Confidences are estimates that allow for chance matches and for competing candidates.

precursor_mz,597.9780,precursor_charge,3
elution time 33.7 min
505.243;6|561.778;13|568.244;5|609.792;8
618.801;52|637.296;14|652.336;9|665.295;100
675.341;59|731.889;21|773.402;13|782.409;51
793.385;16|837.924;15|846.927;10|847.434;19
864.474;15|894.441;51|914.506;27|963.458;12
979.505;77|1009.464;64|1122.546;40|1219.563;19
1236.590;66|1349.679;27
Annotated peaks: {"568.24": "y4", "665.30": "y5 +P", "793.39": "y6 +K", "894.44": "y7 +T", "1009.46": "y8 +D", "505.24": "y8^2", "1122.55": "y9 +L", "561.78": "y9^2", "1236.59": "y10 +N", "618.80": "y10^2", "1349.68": "y11 +L", "675.34": "y11^2", "731.89": "y12^2 +L", "782.41": "y13^2 +T", "846.93": "y14^2 +E", "1219.56": "y10-NH3", "609.79": "y10-H2O^2", "773.40": "y13-H2O^2", "837.92": "y14-H2O^2", "847.43": "y14^2 iso1"}
Interpretation: VETLLNLDTKPYS(+27.99)DR (fairly high)
Mods: formylation on S13 | Chemical formula: C78H126N20O28 | Measured neutral mass: 1790.912 Da | Order not shown by the fragments: Y12-R15

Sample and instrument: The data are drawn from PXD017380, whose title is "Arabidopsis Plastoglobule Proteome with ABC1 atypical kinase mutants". The biological material was derived from Arabidopsis thaliana. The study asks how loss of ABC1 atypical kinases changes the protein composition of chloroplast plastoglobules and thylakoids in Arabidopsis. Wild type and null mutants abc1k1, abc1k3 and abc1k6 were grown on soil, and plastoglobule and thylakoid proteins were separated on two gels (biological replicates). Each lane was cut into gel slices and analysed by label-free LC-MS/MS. Recorded for this sample: strain: Col-0; time: 2.5 weeks growth; medium: soil, 16 hour photoperiod. The protease here was trypsin. Analysis was carried out on Q Exactive.